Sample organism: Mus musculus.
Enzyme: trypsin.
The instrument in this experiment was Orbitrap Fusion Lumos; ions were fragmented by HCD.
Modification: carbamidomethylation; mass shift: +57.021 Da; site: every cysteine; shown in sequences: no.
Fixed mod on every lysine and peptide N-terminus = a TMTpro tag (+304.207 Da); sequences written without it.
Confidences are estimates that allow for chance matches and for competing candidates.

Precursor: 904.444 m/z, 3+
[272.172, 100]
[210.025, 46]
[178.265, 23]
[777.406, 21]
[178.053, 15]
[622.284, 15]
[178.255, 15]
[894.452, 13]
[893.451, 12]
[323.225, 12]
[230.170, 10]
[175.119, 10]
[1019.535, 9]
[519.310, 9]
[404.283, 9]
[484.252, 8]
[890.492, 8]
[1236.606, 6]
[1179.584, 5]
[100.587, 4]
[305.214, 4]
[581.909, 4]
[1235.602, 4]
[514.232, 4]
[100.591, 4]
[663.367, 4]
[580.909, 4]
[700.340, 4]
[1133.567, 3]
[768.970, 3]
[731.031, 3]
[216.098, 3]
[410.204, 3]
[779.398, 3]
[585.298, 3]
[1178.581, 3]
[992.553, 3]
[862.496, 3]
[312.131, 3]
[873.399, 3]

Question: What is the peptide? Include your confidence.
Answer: VDGSNLEGGSQQGPSTPPNTPDPR
Chance of being right: 0.99

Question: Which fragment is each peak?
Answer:
272.172 y2
777.406 b5
622.284 internal PPNTPD
894.452 y8 13C
893.451 y8
175.119 y1
1019.535 b7
519.310 b2
404.283 b1
484.252 y4
890.492 b6
1236.606 y12 13C
305.214 intact tag
1235.602 y12
663.367 b4
1133.567 b9
216.098 internal SQ
410.204 internal TPPN
585.298 y5
1178.581 y11
862.496 a6

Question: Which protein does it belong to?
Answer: Myozenin-2 (Myoz2, Q9JJW5), residues 92 to 115.

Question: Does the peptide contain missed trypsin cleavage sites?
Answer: Count: 0.

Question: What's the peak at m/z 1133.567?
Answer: m/z 1133.567 is b9: the first 9 residues (VDGSNLEGG), charge 1+.